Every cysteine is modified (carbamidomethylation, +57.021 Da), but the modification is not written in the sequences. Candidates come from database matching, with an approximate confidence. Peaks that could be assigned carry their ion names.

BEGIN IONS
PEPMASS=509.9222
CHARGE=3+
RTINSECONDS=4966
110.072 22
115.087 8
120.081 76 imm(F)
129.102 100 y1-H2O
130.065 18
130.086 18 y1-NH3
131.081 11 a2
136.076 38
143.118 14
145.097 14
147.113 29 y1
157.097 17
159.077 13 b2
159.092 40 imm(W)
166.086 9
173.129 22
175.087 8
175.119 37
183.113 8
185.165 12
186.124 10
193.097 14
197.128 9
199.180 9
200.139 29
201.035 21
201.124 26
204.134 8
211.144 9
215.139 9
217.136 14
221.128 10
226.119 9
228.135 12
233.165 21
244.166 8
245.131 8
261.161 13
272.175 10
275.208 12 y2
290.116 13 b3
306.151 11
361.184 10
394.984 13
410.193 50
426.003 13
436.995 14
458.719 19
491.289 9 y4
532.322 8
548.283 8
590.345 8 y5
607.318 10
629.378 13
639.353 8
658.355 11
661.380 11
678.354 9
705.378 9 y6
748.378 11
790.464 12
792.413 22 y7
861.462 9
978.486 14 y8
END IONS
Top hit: TGMIFWSDVTDKK [99%]
Elemental formula: C69H106N16O21S | Error: +0.6 ppm | Explained intensity: 34% | Cleavages seen: 9 of 12 | Precursor neutral mass: 1526.745 Da | Order taken from the database: T1-G2, I4-F5, T10-D11

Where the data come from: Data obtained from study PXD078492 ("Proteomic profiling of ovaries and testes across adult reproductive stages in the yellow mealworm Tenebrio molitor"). Sample: Tenebrio molitor. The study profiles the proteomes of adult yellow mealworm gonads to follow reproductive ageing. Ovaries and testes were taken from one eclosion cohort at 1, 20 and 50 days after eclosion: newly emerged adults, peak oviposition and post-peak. Sample details: material: ovary; time: 1 days post-eclosion. Proteins were subjected to digestion with trypsin. Peptides were fragmented with HCD and the spectra were recorded on Q Exactive HF.